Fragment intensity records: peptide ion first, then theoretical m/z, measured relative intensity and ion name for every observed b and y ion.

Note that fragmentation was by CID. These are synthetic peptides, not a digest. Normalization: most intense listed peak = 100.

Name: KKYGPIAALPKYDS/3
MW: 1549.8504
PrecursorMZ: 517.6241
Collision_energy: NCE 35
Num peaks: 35
221.077 3 y2
239.145 2 b4^2
256.621 5 y4^2
257.197 2 b2
287.671 2 b5^2
305.148 11 y5^2
344.213 10 b6^2
361.690 9 y6^2
379.732 9 b7^2
384.140 11 y3
397.208 3 y7^2
415.250 29 b8^2
420.261 3 b3
432.727 7 y8^2
471.792 91 b9^2
477.282 6 b4
489.269 56 y9^2
512.235 2 y4
537.795 2 y10^2
566.306 1 y11^2
574.335 4 b5
584.366 5 b11^2
609.288 100 y5
647.838 4 y12^2
665.898 9 b12^2
687.419 10 b6
711.885 9 y13^2
722.372 20 y6
723.411 39 b13^2
758.456 8 b7
793.409 13 y7
829.493 8 b8
864.446 8 y8
942.577 3 b9
977.530 2 y9

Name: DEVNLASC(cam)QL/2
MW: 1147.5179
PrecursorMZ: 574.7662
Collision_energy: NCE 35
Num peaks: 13
245.077 48 b2
260.160 20 y2
344.145 20 b3
420.191 24 y3
458.188 20 b4
507.223 84 y4
642.309 100 b6
691.344 16 y6
729.341 16 b7
805.387 12 y7
889.372 44 b8
904.456 92 y8
1017.431 36 b9

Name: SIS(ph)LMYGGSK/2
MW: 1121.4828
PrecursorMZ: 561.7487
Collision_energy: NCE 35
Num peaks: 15
201.123 22 b2
234.145 2 y2
291.166 4 y3
348.188 18 y4
368.122 9 b3
461.691 2 y8^2
481.206 5 b4
511.251 44 y5
518.233 7 y9^2
612.246 7 b5
642.292 41 y6
755.376 17 y7
775.310 2 b6
922.374 100 y8
976.385 2 b9

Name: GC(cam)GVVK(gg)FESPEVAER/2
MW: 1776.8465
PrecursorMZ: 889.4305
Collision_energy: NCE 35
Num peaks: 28
275.081 3 b3
304.162 4 y2
374.149 9 b4
375.199 15 y3
473.218 12 b5
474.267 11 y4
588.279 1 b10^2
603.310 2 y5
653.325 10 y10^2
700.362 64 y6
702.859 20 y11^2
715.356 48 b6
752.394 5 y12^2
780.904 22 y13^2
787.394 77 y7
860.920 3 y14^2
862.424 28 b7
916.437 52 y8
991.467 37 b8
1063.505 100 y9
1078.499 27 b9
1304.594 5 b11
1305.643 52 y10
1403.662 13 b12
1404.712 31 y11
1474.699 4 b13
1560.802 2 y13
1603.742 6 b14

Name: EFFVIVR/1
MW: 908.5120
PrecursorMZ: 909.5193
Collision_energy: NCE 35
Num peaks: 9
277.118 3 b2
387.271 4 y3
424.187 19 b3
486.340 4 y4
523.255 27 b4
633.408 6 y5
636.339 16 b5
735.408 8 b6
780.477 100 y6

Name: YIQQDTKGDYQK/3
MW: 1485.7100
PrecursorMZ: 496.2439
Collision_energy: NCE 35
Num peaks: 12
277.155 10 b2
405.213 3 b3
420.217 27 y7^2
438.235 3 y3
477.730 3 y8^2
525.249 1 b9^2
533.272 5 b4
541.759 10 y9^2
605.789 100 y10^2
610.283 4 y5
648.299 7 b5
662.331 13 y11^2

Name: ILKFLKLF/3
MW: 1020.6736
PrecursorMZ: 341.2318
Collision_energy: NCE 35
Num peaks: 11
166.086 3 y1
227.175 2 b2
279.170 1 y2
334.213 1 y5^2
398.260 16 y6^2
407.265 4 y3
428.805 4 b7^2
454.802 100 y7^2
502.339 1 b4
520.349 2 y4
667.418 4 y5

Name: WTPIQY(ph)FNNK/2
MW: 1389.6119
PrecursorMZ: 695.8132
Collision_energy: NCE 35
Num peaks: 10
288.134 5 b2
498.271 1 b4
522.267 2 y4
552.250 100 y8^2
602.774 2 y9^2
626.330 1 b5
765.297 4 y5
893.355 7 y6
1006.439 2 y7
1103.492 23 y8

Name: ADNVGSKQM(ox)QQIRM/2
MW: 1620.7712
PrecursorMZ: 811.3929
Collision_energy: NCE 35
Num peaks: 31
301.114 4 b3
306.159 10 y2
400.183 5 b4
400.698 2 b8^2
419.243 8 y3
457.204 4 b5
474.216 3 b9^2
539.778 3 y8^2
544.236 3 b6
547.302 11 y4
583.294 8 y9^2
602.275 3 b11^2
611.805 27 y10^2
658.817 2 b12^2
661.339 13 y11^2
672.331 3 b7
675.361 11 y5
718.361 100 y12^2
736.867 34 b13^2
775.874 10 y13^2
800.390 8 b8
822.396 10 y6
947.425 4 b9
950.455 27 y7
1075.484 3 b10
1078.550 6 y8
1165.582 10 y9
1203.542 4 b11
1222.603 31 y10
1316.626 6 b12
1321.672 1 y11

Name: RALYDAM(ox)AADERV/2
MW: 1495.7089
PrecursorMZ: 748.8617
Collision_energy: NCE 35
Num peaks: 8
274.187 10 y2
403.230 100 y3
404.187 14 y7^2
619.320 62 b5
690.357 19 b6
878.404 38 y8
1094.494 100 b10
1223.536 5 b11